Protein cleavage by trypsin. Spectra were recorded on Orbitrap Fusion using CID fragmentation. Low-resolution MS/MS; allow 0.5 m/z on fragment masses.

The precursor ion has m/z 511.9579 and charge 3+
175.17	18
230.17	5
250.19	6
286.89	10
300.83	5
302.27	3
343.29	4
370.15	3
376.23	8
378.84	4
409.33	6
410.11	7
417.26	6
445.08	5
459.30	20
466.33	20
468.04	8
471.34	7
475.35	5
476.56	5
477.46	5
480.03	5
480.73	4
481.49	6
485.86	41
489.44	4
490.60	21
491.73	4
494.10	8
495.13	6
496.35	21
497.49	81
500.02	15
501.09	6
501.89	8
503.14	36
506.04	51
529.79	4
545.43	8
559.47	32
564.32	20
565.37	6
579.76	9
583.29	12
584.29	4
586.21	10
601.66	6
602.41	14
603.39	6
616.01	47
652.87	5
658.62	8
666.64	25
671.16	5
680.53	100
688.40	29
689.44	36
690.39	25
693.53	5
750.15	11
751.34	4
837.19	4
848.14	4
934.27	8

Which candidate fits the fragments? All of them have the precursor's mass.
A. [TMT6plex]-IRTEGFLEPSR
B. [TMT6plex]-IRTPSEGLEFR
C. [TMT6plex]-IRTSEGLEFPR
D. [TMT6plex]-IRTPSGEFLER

Option D: [TMT6plex]-IRTPSGEFLER.

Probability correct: 0.99
Peak annotations:
y1	175.17
y3	417.26
y4	564.32
y5	693.53
y6	750.15
y8^2+	468.04
b1	343.29
b7^2+	485.86
b8^2+	559.47
b9^2+	616.01
b10^2+	680.53
b3-NH3	583.29
a2	471.34
precursor-H2O^3+	506.04
y4 isotope	565.37
b3-NH3 isotope	584.29
y6 isotope	751.34